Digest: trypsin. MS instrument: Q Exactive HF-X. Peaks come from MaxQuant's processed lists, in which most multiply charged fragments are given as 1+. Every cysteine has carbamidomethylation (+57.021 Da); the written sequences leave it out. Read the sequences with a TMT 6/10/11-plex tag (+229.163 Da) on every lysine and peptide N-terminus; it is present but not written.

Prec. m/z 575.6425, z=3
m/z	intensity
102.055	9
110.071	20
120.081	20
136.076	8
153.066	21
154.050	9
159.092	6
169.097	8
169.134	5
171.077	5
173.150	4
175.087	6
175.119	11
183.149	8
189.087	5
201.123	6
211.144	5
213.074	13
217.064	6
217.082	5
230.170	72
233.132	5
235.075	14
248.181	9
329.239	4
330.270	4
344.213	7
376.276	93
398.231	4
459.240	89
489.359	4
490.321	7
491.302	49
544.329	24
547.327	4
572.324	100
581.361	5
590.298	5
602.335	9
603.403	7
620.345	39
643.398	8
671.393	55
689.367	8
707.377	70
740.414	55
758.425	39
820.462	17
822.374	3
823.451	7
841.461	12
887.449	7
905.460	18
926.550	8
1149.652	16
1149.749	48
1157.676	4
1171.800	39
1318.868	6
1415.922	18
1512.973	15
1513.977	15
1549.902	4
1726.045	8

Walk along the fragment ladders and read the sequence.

Precursor: m/z 575.6425; charge: 3+; neutral mass: 1723.906 Da.

In the y series, reading runs from the C-terminus and begins at water plus a proton (19.018):
y1 376.276: +357.258 = K(+229.16)
y2 491.302: +115.026 = D
y3 620.345: +129.043 = E
y4 707.377: +87.032 = S
y5 820.462: +113.085 = L/I
Remainder from the last y ion to MH+: 904.45 = residues not identified by this step

b series | from N-terminus | start H+ (1.007):
b1 344.213: +343.206 = N with the terminal +229.16
b2 459.240: +115.027 = D
b3 572.324: +113.084 = L/I
b4 671.393: +99.069 = V
b5 758.425: +87.032 = S
b6 905.460: +147.035 = M(+15.99)

Matched to NDIVSM(+15.99)ISEDK, 1723.907 Da calc. The masses do not tell L from I, so that choice is not read from the ladders.

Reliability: almost certain, 99%
Marked peaks: y1 at 376.276; y2 at 491.302; y3 at 620.345; y4 at 707.377; y5 at 820.462; b1 at 344.213; b2 at 459.240; b3 at 572.324; b4 at 671.393; b5 at 758.425; b6 at 905.460; y3-H2O at 602.335; y4-H2O at 689.367; b5-H2O at 740.414; b6-CH4SO at 841.461; b6-H2O at 887.449; a3 at 544.329; a4 at 643.398; internal SE-CO at 189.087; internal IS at 201.123; internal SM(+15.99)-H2O at 217.064; internal SE at 217.082; internal SM(+15.99) at 235.075; imm E at 102.055; intact tag at 230.170